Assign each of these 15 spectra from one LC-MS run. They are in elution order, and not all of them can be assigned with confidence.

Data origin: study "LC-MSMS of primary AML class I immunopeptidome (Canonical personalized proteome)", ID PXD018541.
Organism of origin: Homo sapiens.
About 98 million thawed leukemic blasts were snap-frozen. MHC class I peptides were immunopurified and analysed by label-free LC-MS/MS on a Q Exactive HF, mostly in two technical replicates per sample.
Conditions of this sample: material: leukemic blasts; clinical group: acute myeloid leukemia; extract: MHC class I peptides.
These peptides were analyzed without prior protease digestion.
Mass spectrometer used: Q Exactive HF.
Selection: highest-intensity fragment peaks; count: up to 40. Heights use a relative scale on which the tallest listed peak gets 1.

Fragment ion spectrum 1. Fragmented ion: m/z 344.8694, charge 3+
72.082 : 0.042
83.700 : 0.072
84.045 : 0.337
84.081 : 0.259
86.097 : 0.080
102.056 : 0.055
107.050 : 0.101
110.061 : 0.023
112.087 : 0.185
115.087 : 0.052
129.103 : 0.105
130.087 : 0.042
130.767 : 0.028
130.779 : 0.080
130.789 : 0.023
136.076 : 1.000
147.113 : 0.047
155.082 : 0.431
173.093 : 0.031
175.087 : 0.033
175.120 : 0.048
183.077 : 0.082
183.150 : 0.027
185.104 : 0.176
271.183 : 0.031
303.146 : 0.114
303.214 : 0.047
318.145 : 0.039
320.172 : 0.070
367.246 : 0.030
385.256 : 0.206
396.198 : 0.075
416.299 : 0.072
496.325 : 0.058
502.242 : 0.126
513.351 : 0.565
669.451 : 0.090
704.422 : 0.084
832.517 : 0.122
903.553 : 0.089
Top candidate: EAYRPIRK
P(correct): 0.99
Also possible: none in contention
Marked peaks:
- E-H2O immonium, 84.045
- K-NH3 immonium, 84.081
- L/I immonium, 86.097
- a1, 102.056
- R-NH3 immonium, 112.087
- y1-H2O, 129.103
- y1-NH3, 130.087
- Y immonium, 136.076
- y1, 147.113
- a2, 173.093
- b2-H2O, 183.077
- y2, 303.214
- int YR, 320.172
- int RPI, 367.246
- y3, 416.299
- y4-NH3, 496.325
- b4-H2O, 502.242
- y4, 513.351
- y5, 669.451
- y6, 832.517
- y7, 903.553

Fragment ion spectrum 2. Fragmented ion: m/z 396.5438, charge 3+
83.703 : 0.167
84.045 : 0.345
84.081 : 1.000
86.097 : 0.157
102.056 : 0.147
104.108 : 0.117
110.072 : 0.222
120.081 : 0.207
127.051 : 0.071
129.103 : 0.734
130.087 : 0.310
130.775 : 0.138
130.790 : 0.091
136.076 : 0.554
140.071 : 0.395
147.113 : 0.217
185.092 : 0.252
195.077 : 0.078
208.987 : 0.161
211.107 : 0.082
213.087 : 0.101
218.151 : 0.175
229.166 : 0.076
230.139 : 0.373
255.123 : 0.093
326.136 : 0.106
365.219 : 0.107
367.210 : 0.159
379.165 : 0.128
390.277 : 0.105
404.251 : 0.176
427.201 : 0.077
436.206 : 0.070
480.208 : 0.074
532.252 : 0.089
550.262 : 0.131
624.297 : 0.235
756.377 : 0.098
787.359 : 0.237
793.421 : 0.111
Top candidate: ETRYPHSVAK
P(correct): 0.98
Also possible: none in contention
Marked peaks:
- E-H2O immonium, 84.045
- K-NH3 immonium, 84.081
- a1, 102.056
- H immonium, 110.072
- y1-H2O, 129.103
- y1-NH3, 130.087
- Y immonium, 136.076
- y1, 147.113
- b2-H2O, 213.087
- y2, 218.151
- y4, 404.251
- b7-H2O(2+), 427.201
- b7(2+), 436.206
- b4-H2O, 532.252
- b4, 550.262

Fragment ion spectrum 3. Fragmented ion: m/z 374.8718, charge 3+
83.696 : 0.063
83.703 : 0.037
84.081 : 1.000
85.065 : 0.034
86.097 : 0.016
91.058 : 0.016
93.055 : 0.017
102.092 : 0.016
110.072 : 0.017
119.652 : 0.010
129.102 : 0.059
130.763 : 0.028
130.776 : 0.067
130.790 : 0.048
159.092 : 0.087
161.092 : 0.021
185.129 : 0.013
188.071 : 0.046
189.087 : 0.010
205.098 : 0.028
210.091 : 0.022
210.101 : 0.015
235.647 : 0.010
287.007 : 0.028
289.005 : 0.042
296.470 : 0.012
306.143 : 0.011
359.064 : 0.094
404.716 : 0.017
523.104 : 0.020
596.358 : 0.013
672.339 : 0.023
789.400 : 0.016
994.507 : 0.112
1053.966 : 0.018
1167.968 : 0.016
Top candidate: KTSSRRTTW
P(correct): 0.90
Also possible: none in contention
Marked peaks:
- K-NH3 immonium, 84.081
- b3(2+), 159.092
- y1, 205.098
- y2, 306.143
- y6-NH3, 789.400
- y8, 994.507

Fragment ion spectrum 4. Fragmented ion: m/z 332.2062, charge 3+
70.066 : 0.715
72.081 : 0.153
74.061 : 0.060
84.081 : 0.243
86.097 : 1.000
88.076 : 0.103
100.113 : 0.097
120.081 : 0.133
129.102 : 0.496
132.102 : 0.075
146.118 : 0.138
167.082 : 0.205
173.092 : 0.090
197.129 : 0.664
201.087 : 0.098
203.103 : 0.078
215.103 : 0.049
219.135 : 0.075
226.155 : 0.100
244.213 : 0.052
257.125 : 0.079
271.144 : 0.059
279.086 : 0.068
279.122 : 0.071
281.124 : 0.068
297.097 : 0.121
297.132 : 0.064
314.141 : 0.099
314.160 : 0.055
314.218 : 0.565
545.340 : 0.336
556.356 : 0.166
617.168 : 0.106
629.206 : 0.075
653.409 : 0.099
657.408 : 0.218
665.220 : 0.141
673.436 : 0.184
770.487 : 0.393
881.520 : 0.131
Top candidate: unidentified

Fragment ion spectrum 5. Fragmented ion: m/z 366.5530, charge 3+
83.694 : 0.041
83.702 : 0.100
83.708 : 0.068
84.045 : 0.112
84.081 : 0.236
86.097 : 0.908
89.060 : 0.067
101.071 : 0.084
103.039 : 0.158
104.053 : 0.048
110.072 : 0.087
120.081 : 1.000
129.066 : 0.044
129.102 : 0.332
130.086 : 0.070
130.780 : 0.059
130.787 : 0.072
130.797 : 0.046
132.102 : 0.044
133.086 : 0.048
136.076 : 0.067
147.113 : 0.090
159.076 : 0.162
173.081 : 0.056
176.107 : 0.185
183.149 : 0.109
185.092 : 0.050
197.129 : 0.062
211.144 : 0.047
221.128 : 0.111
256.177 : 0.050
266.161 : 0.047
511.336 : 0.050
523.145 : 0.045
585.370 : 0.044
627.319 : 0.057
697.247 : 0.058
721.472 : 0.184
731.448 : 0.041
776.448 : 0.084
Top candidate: FTGAPLKVHK
P(correct): 0.75
Also possible: none in contention
Marked peaks:
- K-NH3 immonium, 84.081
- L/I immonium, 86.097
- int GA-CO, 101.071
- H immonium, 110.072
- F immonium, 120.081
- int GA, 129.066
- y1-H2O, 129.102
- y1-NH3, 130.086
- y1, 147.113
- int TG, 159.076
- int PL-CO, 183.149
- int PL, 211.144
- a2, 221.128
- y2-H2O, 266.161
- y4, 511.336
- y6, 721.472

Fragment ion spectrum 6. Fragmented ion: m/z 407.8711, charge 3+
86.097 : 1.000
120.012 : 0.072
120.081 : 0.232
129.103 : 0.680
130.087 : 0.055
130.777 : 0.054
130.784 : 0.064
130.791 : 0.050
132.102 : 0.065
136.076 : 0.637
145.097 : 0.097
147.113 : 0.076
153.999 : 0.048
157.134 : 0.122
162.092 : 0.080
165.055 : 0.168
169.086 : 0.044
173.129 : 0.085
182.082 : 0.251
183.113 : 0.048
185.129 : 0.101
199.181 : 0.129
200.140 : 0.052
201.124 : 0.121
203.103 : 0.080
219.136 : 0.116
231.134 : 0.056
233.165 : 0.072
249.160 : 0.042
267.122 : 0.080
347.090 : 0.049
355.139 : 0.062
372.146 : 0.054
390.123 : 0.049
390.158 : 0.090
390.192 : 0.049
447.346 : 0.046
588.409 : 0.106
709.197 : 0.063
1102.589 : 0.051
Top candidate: unassigned

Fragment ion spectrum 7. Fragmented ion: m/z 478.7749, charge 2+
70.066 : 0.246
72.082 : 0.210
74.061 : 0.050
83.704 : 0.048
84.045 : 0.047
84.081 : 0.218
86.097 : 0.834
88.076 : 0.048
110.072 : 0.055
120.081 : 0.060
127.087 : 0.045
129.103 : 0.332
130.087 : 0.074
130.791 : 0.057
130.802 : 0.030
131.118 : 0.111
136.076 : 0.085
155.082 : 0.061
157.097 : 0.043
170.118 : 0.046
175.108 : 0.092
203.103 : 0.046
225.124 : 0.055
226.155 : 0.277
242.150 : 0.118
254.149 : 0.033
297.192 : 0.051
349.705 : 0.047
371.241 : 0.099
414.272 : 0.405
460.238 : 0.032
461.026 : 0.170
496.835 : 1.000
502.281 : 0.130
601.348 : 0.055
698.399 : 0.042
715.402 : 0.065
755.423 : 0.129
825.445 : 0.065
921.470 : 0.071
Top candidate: IQDSVPKAV
P(correct): 0.50
Also possible: none in contention
Marked peaks:
- P immonium, 70.066
- V immonium, 72.082
- Q-NH3 immonium, 84.045
- K-NH3 immonium, 84.081
- L/I immonium, 86.097
- b2-NH3, 225.124
- b2, 242.150
- int PKA, 297.192
- y4, 414.272
- y7, 715.402
- y8-H2O, 825.445

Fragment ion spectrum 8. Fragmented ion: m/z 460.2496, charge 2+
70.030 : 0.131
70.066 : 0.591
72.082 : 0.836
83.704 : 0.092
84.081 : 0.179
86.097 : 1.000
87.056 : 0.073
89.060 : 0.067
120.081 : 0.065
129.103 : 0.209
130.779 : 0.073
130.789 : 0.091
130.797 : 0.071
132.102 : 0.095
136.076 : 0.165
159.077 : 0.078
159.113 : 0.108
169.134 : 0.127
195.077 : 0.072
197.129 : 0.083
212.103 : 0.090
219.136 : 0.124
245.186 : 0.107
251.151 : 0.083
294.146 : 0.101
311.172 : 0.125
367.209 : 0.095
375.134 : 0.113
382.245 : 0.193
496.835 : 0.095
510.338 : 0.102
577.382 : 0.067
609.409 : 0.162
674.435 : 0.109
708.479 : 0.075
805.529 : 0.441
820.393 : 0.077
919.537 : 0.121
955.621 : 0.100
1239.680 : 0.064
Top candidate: unassigned
Some peaks fit a peptide that may have been co-isolated: NPVVKHLL (2+), giving y1 132.102, b2 212.103, y2 245.186, b3 311.172, y3 382.245, y4 510.338, y5 609.409, y6 708.479, y7 805.529

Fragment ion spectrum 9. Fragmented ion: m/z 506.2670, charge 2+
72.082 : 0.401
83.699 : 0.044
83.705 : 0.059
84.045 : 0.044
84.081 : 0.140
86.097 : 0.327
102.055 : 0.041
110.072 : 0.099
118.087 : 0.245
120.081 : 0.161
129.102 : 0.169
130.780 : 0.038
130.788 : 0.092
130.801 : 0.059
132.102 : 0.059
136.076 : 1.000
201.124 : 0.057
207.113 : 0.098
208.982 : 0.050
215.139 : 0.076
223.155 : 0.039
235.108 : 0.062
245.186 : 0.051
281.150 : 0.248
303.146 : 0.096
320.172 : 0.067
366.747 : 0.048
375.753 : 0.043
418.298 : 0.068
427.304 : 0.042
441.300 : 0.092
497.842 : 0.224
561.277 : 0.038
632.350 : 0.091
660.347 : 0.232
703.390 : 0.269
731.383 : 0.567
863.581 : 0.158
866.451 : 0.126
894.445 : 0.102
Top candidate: YRPGSVAYV
P(correct): 0.90
Also possible: none in contention
Marked peaks:
- V immonium, 72.082
- y1, 118.087
- Y immonium, 136.076
- int AY-CO, 207.113
- int AY, 235.108
- y2, 281.150
- b2-NH3, 303.146
- b2, 320.172
- b5, 561.277
- a6, 632.350
- b6, 660.347
- a7, 703.390
- b7, 731.383
- a8, 866.451
- b8, 894.445

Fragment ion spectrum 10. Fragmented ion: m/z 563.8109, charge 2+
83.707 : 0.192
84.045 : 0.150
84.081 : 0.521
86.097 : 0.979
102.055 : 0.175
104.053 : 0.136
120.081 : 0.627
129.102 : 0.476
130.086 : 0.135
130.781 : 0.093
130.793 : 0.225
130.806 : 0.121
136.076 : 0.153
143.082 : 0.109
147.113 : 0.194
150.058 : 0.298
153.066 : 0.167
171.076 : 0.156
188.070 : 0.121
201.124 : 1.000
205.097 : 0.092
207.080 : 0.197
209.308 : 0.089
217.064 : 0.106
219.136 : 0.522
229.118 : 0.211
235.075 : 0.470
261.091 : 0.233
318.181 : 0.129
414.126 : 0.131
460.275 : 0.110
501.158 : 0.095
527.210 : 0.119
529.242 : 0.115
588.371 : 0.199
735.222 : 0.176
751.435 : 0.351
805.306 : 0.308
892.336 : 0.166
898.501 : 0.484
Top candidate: EVFKYLAEK
P(correct): 0.70
Also possible: EVFYKLLNT 0.05
The evidence is split between these peptides.
Marked peaks (top candidate):
- E-H2O immonium, 84.045
- K-NH3 immonium, 84.081
- L/I immonium, 86.097
- a1, 102.055
- F immonium, 120.081
- y1-H2O, 129.102
- y1-NH3, 130.086
- Y immonium, 136.076
- y1, 147.113
- a2, 201.124
- b2, 229.118
- y4, 460.275
- y6, 751.435
- y7, 898.501

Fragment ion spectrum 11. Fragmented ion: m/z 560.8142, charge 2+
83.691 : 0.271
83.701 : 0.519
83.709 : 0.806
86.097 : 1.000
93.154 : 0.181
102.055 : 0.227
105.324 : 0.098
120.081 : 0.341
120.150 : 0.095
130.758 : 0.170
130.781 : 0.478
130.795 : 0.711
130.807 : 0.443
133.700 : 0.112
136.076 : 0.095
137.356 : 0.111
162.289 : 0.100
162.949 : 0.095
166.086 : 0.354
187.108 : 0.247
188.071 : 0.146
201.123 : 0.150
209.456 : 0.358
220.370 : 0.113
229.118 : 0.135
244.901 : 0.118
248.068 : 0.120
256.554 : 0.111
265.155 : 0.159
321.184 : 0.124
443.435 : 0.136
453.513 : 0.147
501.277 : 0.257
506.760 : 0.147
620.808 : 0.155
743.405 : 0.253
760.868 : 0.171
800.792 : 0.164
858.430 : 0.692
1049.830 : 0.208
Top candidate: no reliable match

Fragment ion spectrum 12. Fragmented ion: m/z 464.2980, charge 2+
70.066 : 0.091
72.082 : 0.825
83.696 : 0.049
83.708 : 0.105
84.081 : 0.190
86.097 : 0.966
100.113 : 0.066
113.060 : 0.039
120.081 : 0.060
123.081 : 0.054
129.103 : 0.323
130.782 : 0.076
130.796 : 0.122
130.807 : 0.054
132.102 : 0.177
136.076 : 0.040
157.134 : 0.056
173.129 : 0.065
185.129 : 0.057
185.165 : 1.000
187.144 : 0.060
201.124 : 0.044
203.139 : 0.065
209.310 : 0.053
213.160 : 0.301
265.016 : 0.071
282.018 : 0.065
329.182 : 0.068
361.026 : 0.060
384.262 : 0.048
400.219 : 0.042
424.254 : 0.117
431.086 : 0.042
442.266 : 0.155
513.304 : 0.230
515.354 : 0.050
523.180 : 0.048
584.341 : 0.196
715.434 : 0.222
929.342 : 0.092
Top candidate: unknown

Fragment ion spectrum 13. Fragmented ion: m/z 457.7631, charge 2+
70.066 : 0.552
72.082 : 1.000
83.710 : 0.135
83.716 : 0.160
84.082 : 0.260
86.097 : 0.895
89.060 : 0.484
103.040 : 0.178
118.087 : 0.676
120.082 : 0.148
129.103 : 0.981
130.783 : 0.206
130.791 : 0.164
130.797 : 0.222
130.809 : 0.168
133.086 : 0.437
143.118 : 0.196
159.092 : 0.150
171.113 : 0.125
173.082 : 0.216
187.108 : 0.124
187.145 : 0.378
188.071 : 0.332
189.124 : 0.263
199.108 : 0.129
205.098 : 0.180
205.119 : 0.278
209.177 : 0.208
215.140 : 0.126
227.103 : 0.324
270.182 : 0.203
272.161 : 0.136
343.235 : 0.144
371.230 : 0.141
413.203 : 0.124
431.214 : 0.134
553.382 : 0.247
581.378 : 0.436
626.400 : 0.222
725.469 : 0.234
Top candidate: TLGVIPESV
P(correct): 0.95
Also possible: none in contention
Marked peaks:
- P immonium, 70.066
- V immonium, 72.082
- L/I immonium, 86.097
- y1, 118.087
- y2-H2O, 187.108
- a2, 187.145
- y2, 205.119
- b2, 215.140
- int LGV, 270.182
- b3, 272.161
- a4, 343.235
- b4, 371.230
- y4-H2O, 413.203
- y4, 431.214

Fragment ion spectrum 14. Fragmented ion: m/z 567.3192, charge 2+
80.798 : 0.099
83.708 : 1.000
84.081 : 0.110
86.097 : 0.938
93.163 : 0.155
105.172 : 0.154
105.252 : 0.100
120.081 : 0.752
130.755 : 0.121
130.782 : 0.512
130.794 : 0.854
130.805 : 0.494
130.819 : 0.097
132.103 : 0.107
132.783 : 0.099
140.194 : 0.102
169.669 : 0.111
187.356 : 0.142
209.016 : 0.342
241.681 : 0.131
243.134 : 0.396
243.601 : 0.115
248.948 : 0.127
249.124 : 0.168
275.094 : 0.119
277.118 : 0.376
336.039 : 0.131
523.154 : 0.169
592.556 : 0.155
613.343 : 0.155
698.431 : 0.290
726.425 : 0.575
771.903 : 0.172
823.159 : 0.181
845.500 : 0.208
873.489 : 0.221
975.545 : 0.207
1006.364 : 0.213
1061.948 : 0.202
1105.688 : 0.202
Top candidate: unknown

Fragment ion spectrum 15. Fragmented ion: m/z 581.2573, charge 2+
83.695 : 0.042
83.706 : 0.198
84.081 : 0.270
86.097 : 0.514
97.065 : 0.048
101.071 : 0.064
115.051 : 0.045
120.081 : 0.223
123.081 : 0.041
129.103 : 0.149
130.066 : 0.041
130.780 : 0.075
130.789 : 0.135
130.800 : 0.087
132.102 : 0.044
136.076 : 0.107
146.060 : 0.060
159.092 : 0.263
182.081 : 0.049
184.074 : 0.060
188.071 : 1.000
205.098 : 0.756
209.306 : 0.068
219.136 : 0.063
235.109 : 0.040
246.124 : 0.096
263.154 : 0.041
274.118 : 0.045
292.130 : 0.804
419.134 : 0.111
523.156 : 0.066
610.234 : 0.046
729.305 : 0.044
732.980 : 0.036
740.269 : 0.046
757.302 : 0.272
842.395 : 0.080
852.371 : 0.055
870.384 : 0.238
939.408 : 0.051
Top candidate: not identified